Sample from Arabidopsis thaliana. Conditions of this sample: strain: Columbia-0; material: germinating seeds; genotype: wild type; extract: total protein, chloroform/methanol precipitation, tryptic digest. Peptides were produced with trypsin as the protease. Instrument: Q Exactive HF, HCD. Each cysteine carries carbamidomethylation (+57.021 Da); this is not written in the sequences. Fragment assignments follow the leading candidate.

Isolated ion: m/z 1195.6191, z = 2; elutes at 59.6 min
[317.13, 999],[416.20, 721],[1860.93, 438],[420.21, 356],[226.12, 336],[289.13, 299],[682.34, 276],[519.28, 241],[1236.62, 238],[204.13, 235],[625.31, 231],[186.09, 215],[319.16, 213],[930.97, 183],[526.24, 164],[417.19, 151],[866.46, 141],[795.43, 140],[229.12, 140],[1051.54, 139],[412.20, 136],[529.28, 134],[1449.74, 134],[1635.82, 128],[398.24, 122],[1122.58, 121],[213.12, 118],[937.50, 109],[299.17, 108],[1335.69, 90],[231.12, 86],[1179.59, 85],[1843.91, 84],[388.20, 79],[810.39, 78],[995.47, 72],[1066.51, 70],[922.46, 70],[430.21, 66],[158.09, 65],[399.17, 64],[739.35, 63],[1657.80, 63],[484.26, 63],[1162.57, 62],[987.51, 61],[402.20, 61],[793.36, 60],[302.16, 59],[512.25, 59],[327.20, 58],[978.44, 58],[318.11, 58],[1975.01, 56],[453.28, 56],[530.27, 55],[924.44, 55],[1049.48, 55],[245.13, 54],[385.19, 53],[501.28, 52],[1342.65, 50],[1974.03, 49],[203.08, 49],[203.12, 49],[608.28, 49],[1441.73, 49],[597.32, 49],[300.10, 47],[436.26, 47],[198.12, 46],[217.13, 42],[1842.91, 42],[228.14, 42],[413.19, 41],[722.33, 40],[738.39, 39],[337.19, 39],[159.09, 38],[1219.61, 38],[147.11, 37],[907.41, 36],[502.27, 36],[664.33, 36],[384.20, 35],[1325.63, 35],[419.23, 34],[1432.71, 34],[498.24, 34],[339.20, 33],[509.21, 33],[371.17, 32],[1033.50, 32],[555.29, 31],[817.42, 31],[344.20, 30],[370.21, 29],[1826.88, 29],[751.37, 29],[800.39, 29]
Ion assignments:
147.11: y1 +K
204.13: y2 +G
319.16: y3 +N[Deamidated]
420.21: y4 +T
519.28: y5 +V
682.34: y6 +Y
795.43: y7 +L
866.46: y8 +A
937.50: y9 +A
1051.54: y10 +N
1122.58: y11 +A
1236.62: y12 +N
1335.69: y13 +V
1449.74: y14 +N
1635.82: y15 +W
1860.93: y17 +PQ
930.97: y17^2
987.51: y18^2 +L
186.09: b2 +NA
317.13: b3 +M
416.20: b4 +V
529.28: b5 +L
402.20: y4-H2O
664.33: y6-H2O
1432.71: y14-NH3
1842.91: y17-H2O
1843.91: y17-NH3
300.10: b3-NH3
399.17: b4-NH3
512.25: b5-NH3
922.46: b8-H2O
158.09: a2
289.13: a3
388.20: a4
198.12: internal-PQ-CO
203.08: internal-AM
203.12: internal-MV-CO
226.12: internal-PQ
231.12: internal-MV
302.16: internal-AMV
339.20: internal-LPQ
344.20: internal-MVL
370.21: internal-NAAL
412.20: internal-PQW
419.23: internal-AALY
526.24: internal-PQWN
625.31: internal-PQWNV
739.35: internal-PQWNVN
159.09: imm(W)
Candidates:
1. NAMVLPQWNVNANAALYVTN[Deamidated]GK isolated at M+1 | 0.75
2. anything else | 0.25
Neutral mass: 2389.224 Da (M+1 peak)